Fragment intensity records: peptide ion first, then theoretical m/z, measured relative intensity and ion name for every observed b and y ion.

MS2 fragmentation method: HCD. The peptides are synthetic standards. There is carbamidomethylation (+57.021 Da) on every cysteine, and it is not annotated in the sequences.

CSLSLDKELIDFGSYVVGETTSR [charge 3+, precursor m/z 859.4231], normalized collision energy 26
175.119 = 4.0 y1; 248.070 = 5.0 b2; 361.154 = 5.0 b3; 464.246 = 8.0 y4; 593.289 = 8.0 y5;
637.818 = 22.0 b11++; 650.310 = 97.0 y6; 711.353 = 6.0 b12++; 739.863 = 18.0 b13++; 749.379 = 100.0 y7;
783.379 = 14.0 b14++; 848.447 = 62.0 y8; 914.445 = 16.0 b16++; 933.435 = 5.0 b8; 1011.511 = 26.0 y9;
1046.519 = 15.0 b9; 1098.543 = 13.0 y10; 1108.558 = 6.0 y20++; 1155.564 = 27.0 y11; 1159.603 = 24.0 b10;
1165.100 = 6.0 y21++; 1274.630 = 15.0 b11; 1302.632 = 6.0 y12; 1417.659 = 6.0 y13

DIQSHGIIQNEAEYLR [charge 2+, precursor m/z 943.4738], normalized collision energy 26
175.119 = 14.3 y1; 581.268 = 28.6 b5; 638.289 = 14.3 b6; 721.873 = 71.4 y12++; 751.373 = 42.8 b7;
765.389 = 42.8 y13++; 829.418 = 28.6 y14++; 864.457 = 14.3 b8; 885.960 = 42.8 y15++; 894.432 = 14.3 y7;
1022.490 = 42.8 y8; 1135.574 = 57.1 y9; 1305.680 = 100.0 y11; 1442.739 = 14.3 y12; 1529.771 = 14.3 y13

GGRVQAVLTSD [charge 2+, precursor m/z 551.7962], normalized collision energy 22
134.045 = 7.3 y1; 221.077 = 70.8 y2; 322.124 = 52.4 y3; 334.696 = 3.7 b7++; 370.220 = 1.2 b4;
391.238 = 14.6 b8++; 435.209 = 36.6 y4; 441.761 = 42.7 b9++; 485.277 = 12.2 b10++; 498.278 = 9.8 b5;
534.277 = 18.3 y5; 569.315 = 8.5 b6; 605.314 = 3.7 y6; 668.384 = 73.2 b7; 781.468 = 100.0 b8;
882.516 = 76.8 b9; 969.548 = 4.9 b10